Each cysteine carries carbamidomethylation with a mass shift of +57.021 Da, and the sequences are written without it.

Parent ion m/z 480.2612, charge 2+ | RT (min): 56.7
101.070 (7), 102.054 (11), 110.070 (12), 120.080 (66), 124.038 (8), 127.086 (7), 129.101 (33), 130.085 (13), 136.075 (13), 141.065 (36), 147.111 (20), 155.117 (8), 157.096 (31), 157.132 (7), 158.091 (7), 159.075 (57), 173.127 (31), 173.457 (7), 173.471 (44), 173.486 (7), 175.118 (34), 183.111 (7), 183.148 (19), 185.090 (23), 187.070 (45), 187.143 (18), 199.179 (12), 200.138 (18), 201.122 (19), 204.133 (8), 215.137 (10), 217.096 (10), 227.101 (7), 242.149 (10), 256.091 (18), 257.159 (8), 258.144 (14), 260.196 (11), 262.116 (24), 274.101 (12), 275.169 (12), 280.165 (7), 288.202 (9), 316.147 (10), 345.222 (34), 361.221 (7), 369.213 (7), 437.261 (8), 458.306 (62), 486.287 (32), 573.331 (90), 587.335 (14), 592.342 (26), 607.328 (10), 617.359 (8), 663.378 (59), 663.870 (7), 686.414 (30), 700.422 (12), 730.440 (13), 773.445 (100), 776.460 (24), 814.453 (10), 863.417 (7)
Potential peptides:
1. GESLDLGLR [99%]
Calculated mass: 958.5084 Da; Precursor error: -0.5 ppm; Matched intensity: 39%; Residues the ladder does not order: G1-E2
Ion assignments:
ion	m/z
y1 +R	175.118
y2 +L	288.202
y3 +G	345.222
y4 +L	458.306
y5 +D	573.331
y6 +L	686.414
y7 +S	773.445
b2 +GE	187.070
b3 +S	274.101
y1-17	158.091
b3-18	256.091
a2	159.075
int(SLD)	316.147
imm E	102.054
Likely co-fragmented peptide: SPIAGFLQK (2+, m/z 480.78): y1 147.111, b2 185.090, y2 275.169, b4 369.213, y5 592.342, y6 663.378, y7 776.460

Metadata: This one is from Labeo rohita. Sample conditions: material: intestine tissue; treatment: vehicle (PBS injection); time: 48 hours post infection. The peptides result from digestion with trypsin. Instrument: Orbitrap Fusion (fragmentation by HCD).